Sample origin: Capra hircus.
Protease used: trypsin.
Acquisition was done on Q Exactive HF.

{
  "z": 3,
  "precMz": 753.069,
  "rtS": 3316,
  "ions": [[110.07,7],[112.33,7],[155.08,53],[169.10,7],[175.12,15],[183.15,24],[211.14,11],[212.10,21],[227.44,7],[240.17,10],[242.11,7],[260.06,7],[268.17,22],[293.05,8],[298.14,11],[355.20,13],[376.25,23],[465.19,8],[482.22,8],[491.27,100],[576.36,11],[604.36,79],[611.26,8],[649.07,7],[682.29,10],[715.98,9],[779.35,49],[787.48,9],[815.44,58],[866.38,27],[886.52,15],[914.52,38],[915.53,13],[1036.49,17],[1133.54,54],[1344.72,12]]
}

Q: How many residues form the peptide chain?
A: 19 residues long.

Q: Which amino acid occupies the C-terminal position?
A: R (arginine).

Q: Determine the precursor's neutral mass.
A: 2256.185 Da, found by subtracting 1.00728 from the m/z and multiplying the difference by 3.

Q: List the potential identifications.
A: [iTRAQ8plex]-ADLPGGVPLPGLSPAEFC[Carbamidomethyl]R
Confidence: 99%
Lower-ranked matches: nothing close

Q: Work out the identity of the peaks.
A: b2 491.27; b3 604.36; b6 815.44; y10 1133.54; int(PG) 155.08; y6 779.35; b7 914.52; y7 866.38; int(LP-CO) 183.15; b1 376.25; int(LPG) 268.17; int(PGG) 212.10; y9 1036.49; a7 886.52; y1 175.12; int(PGLS) 355.20; int(LP) 211.14; a3 576.36; y5 682.29; y3 482.22; y3-NH3 465.19; y4 611.26; int(PA) 169.10